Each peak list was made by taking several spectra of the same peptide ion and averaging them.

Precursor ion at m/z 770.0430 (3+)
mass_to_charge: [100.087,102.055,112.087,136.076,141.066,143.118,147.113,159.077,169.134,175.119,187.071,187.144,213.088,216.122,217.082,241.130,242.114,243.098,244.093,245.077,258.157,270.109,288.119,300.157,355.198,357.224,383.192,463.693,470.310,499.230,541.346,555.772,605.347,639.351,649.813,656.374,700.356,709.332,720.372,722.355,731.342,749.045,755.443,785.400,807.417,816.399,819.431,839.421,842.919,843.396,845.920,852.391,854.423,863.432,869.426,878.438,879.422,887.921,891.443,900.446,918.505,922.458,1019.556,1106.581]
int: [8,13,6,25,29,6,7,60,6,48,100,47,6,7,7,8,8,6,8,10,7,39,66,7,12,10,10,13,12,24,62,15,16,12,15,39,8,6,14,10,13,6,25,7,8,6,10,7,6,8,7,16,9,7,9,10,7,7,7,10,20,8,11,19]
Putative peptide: GETLADTISVISTYVDAIVM(ox)R with a potassium ion in place of a proton (+37.956 Da); the site is not settled (confidence 90%)
Taxon: Escherichia coli
Matched peaks: immonium E 102.055; immonium R-NH3 112.087; immonium Y 136.076; a2 159.077; y1 175.119; b2 187.071; y2-CH4SO 258.157; b3-H2O 270.109; b3 288.119; int. DAI 300.157; y3-CH4SO 357.224; b4-H2O 383.192; y4-CH4SO 470.310; y5-CH4SO 541.346; y5 605.347; y6-CH4SO 656.374; y6 720.372; y7-CH4SO 755.443; y8-CH4SO 918.505; y9-CH4SO 1019.556; y10-CH4SO 1106.581

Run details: Species: Escherichia coli. Fragmentation = HCD.